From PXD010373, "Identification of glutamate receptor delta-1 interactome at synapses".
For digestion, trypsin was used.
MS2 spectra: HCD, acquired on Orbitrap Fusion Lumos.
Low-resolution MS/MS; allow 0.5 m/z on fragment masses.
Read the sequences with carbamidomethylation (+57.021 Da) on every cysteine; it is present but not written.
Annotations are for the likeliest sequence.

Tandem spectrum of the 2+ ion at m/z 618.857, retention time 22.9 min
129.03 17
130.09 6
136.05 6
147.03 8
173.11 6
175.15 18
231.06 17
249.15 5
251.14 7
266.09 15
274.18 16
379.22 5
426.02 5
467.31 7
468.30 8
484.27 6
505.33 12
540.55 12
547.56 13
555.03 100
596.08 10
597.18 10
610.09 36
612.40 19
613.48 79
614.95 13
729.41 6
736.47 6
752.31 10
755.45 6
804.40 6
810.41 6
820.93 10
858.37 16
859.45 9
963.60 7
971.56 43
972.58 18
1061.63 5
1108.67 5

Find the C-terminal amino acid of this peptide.
R = arginine.

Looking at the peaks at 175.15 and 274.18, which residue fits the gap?
Between the peaks lies a gap of 99.03, matching valine (V), for which the residue mass is 99.07.

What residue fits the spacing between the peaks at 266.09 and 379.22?
The observed gap, 113.13, agrees with the residue mass of leucine or isoleucine (L/I), 113.08.

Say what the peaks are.
175.15,y1
274.18,y2
729.41,y6
858.37,y7
971.56,y8
1108.67,y9
555.03,y9++
266.09,b2
379.22,b3
963.60,b8
484.27,y4-H2O
612.40,y5-H2O
249.15,b2-NH3
610.09,p-H2O++
859.45,y7 13C
972.58,y8 13C

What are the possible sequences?
KHLEVQVEVR
Posterior probability: 0.99

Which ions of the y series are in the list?
y1, y2, y6, y7, y8 and y9.

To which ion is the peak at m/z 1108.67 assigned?
The peak at m/z 1108.67 is y9: the last 9 residues (HLEVQVEVR), charge 1+.